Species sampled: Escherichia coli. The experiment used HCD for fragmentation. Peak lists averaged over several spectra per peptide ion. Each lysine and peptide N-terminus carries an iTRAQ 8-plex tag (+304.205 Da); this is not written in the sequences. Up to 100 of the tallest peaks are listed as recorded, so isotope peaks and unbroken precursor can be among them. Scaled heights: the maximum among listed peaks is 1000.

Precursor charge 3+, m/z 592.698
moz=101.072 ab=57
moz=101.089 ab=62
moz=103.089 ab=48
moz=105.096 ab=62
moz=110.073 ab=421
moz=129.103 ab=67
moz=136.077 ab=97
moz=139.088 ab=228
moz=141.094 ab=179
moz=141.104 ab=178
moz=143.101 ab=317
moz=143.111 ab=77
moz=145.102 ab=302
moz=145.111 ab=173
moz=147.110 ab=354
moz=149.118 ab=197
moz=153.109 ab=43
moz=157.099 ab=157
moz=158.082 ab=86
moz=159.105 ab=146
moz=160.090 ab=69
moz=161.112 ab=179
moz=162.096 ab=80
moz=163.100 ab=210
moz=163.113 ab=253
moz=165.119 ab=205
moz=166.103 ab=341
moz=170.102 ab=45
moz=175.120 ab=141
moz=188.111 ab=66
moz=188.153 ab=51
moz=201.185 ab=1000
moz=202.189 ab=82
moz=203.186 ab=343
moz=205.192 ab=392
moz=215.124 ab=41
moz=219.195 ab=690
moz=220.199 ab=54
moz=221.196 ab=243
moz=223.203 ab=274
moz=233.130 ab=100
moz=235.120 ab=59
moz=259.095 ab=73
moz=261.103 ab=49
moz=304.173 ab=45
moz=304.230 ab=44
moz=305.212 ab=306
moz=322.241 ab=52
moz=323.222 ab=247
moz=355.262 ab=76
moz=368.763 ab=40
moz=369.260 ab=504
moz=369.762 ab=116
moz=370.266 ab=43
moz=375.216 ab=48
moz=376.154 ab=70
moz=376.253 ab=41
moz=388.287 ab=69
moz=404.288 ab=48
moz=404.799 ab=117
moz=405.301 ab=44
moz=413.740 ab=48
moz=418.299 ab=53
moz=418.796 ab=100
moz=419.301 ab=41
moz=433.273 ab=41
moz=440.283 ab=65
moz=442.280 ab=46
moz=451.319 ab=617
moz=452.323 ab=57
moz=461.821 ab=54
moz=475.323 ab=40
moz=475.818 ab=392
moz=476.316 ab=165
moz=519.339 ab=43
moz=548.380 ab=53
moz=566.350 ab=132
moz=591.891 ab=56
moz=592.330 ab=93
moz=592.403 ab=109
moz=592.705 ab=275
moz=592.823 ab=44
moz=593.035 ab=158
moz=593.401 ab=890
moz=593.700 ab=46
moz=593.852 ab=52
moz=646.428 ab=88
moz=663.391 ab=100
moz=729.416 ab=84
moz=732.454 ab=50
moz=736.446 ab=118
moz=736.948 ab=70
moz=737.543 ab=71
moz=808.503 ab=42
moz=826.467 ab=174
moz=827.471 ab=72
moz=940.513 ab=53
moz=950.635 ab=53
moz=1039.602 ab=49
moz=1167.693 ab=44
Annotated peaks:
451.319	y1
369.260	b1 2+
475.818	b3 2+
305.212	whole tag
592.705	p 3+
826.467	y4
476.316	b3 2+ iso1
593.035	p 3+ iso1
566.350	y2
369.762	b1 2+ iso1
663.391	b6 2+
418.796	b2 2+
136.077	imm Y
729.416	y3
827.471	y4 iso1
737.543	b1
452.323	y1 iso1
950.635	b3
940.513	y5
1039.602	y6
413.740	y4 2+
370.266	b1 2+ iso2
419.301	b2 2+ iso1
Candidate peptides:
1. KVNPYDK (confidence 99%)
Mods: only the fixed ones
Formula: C60[13C]21H134N19[15N]3O21
Monoisotopic mass: 1775.0709 Da
Share of listed intensity explained: 25%
Bonds covered: 6 of 6
Protein's organism: Escherichia coli
Order not shown by the fragments: none